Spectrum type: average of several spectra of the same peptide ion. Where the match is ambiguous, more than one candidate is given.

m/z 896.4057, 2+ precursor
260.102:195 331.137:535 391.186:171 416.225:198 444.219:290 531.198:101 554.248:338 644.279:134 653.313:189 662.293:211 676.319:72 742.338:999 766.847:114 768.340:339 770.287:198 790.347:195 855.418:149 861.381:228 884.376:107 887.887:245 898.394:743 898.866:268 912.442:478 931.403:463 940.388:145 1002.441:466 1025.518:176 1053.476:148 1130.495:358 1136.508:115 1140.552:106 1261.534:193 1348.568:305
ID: MQALSMQAYDVYSER (99%)
PTMs: none
Chemical formula: C76H118N20O26S2
Theoretical neutral mass: 1790.7968 Da
Explained intensity: 58%
Bonds covered: 11 of 14
Residues whose order the peaks leave open: M1-Q2, S13-R15
Matched peaks:
mz,ion
260.102,b2
331.137,b3
391.186,y3
416.225,a4
444.219,b4
554.248,y4
644.279,b6-H2O
653.313,y5
662.293,b6
766.847,y13^2+
768.340,y6
790.347,b7
861.381,b8
887.887,prec-NH3^2+
931.403,y7
1002.441,y8
1130.495,y9
1261.534,y10
1348.568,y11

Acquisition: The sample originates from Zea mays. Method used for fragmentation: CID.